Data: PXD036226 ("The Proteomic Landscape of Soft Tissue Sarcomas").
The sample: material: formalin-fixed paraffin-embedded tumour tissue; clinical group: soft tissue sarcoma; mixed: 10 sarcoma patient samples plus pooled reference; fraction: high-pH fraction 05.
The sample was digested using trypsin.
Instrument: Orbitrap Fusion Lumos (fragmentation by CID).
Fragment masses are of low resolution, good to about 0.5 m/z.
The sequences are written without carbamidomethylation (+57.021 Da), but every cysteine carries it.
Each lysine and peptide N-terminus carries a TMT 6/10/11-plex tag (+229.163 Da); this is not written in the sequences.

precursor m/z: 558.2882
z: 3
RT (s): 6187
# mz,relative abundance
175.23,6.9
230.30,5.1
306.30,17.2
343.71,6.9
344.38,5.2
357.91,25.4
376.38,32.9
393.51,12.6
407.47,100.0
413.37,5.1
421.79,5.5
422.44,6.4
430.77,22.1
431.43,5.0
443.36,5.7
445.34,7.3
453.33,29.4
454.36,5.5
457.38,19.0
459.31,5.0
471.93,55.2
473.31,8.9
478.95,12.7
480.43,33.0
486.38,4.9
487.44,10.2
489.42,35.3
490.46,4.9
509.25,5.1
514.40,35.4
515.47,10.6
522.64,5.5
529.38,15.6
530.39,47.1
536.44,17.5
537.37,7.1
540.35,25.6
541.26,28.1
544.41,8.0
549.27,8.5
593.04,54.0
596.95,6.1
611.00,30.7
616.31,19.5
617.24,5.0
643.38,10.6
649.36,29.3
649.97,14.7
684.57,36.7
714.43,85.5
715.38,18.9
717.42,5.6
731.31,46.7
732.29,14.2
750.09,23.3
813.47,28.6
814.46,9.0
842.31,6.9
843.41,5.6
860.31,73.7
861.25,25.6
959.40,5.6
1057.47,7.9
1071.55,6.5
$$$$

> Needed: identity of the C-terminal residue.
Arginine [R].

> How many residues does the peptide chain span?
It has 12 residues.

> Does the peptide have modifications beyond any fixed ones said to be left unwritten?
None to report.

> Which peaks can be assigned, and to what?
y1 = 175.23 | y2 = 306.30 | y3 = 453.33 | y4 = 616.31 | y5 = 731.31 | y6 = 860.31 | y6++ = 430.77 | y7 = 959.40 | y7++ = 480.43 | y9++ = 544.41 | b2 = 529.38 | b4 = 643.38 | b5 = 714.43 | b5++ = 357.91 | b6 = 813.47 | b6++ = 407.47 | b7++ = 471.93 | b8 = 1057.47 | b9++ = 611.00 | b10++ = 684.57 | b11++ = 750.09 | y6-H2O = 842.31 | y6-H2O++ = 421.79 | y3 iso1 = 454.36 | y4 iso1 = 617.24 | b5 iso1 = 715.38 | y5 iso1 = 732.29 | b6 iso1 = 814.46 | y6 iso1 = 861.25

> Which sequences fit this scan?
WLGGAVEDYFMR (confidence 0.99)

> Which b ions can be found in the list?
b2, b4, b5, b6, b7, b8, b9, b10 and b11.

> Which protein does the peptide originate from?
Pre-rRNA-processing protein TSR2 homolog (TSR2, Q969E8), residues 45 to 56.

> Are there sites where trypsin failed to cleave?
Zero missed sites.

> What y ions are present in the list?
y1, y2, y3, y4, y5, y6, y7 and y9.